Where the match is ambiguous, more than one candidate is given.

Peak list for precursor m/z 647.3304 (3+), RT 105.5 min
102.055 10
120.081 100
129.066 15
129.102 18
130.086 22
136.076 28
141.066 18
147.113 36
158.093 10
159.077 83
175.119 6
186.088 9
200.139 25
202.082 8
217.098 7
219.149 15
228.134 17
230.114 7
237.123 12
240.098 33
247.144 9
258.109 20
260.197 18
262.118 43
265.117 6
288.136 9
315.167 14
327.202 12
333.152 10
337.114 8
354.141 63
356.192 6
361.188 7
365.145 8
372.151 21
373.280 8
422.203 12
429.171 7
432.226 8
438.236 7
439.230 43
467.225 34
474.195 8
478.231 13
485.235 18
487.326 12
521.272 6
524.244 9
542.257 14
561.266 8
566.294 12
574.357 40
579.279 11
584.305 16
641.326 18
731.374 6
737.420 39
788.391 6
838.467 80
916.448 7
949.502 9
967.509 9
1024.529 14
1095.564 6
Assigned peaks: imm F = 120.081 | y7 = 838.467 | b3-18 = 354.141 | int. FN = 262.118 | y5 = 574.357 | y6 = 737.420 | y1 = 147.113 | b4-18 = 467.225 | b2-18 = 240.098 | imm Y = 136.076 | int. NI-28 = 200.139 | y1-17 = 130.086 | b3 = 372.151 | b2 = 258.109 | y1-18 = 129.102 | y2 = 260.197 | prec-18^3 = 641.326 | b4 = 485.235 | int. NI = 228.134 | b5 = 584.305 | int. VF-28 = 219.149 | y8 = 1024.529 | int. SNL = 315.167 | int. YSNL = 478.231 | int. TY-28 = 237.123 | b5-18 = 566.294 | int. NIV = 327.202 | y4 = 487.326 | int. NA-28 = 158.093 | a1 = 102.055 | int. NA = 186.088 | int. VF = 247.144 | int. SN = 202.082 | int. YSN = 365.145 | int. VFNA = 432.226 | y3 = 373.280 | b8 = 916.448 | a2 = 230.114 | int. VFN = 361.188 | y9 = 1095.564 | int. TY = 265.117 | b6 = 731.374 | int. QNI = 356.192
Proposed peptide: EQNIVFNAE[+57.0215]TYSNLIK [85%]
Modifications: carbamidomethylation on E9
Cleavages seen: 14 of 15
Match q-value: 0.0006
Species: Homo sapiens

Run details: This sample is of Homo sapiens origin. Conditions of this sample: material: CD4+ T helper cells (TH0 culture); treatment: UV crosslinking; extract: oligo-dT RNA interactome capture eluate, RNase treated. Cleavage enzyme: trypsin. Acquired on Q Exactive HF with HCD.